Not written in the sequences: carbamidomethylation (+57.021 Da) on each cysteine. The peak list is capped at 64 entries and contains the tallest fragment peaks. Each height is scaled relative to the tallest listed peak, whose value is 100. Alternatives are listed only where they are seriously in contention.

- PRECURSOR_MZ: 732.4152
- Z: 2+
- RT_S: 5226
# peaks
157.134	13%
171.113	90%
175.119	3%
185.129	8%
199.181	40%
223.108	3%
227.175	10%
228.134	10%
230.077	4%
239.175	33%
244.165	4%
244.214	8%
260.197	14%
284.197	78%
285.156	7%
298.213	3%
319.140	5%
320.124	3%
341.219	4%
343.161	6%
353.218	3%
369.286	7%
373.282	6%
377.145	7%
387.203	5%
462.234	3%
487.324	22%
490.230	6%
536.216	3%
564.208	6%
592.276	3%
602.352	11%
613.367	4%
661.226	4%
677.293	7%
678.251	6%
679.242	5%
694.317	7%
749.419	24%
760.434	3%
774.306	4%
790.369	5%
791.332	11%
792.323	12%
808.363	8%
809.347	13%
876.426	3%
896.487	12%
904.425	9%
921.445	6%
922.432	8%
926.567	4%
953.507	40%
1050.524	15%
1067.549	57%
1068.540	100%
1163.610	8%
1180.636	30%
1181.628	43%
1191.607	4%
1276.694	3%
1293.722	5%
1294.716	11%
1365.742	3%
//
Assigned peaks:
m/z 157.134: internal AI-CO
m/z 171.113: b2
m/z 185.129: internal AI
m/z 199.181: internal II-CO
m/z 227.175: internal II
m/z 228.134: internal IN
m/z 230.077: internal DN
m/z 260.197: y2
m/z 284.197: b3
m/z 285.156: internal ING
m/z 298.213: internal AII
m/z 319.140: internal NGF
m/z 341.219: internal IIN
m/z 343.161: internal DNI
m/z 373.282: y3
m/z 377.145: internal FDN
m/z 487.324: y4
m/z 490.230: internal FDNI
m/z 602.352: y5
m/z 749.419: y6
m/z 896.487: y7
m/z 953.507: y8
m/z 1050.524: y9-NH3
m/z 1067.549: y9
m/z 1163.610: y10-NH3
m/z 1180.636: y10
m/z 1276.694: y11-NH3
m/z 1293.722: y11
Peptide call: VAIINGFFDNILK
P(correct): 0.99
Chemical formula: C70H110N16O18 | Explained intensity: 60% | Backbone bonds with an ion: 10 of 12 | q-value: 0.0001 | Source protein: Uncharacterized protein (EHI_188120, C4M186) | Species: Entamoeba histolytica | Order not shown by the fragments: V1-A2, L12-K13

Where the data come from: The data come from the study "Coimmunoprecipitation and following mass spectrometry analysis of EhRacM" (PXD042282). The sample is from Entamoeba histolytica HM-1:IMSS. Sample details: strain: HM-1:IMSS; material: trophozoites; genotype: empty vector (pEhEx-HA mock); treatment: DSP crosslinking; medium: BIS medium; extract: anti-HA co-immunoprecipitation eluate. Digestion of the proteins employed trypsin. Measurements were performed with Orbitrap Fusion Lumos as the instrument.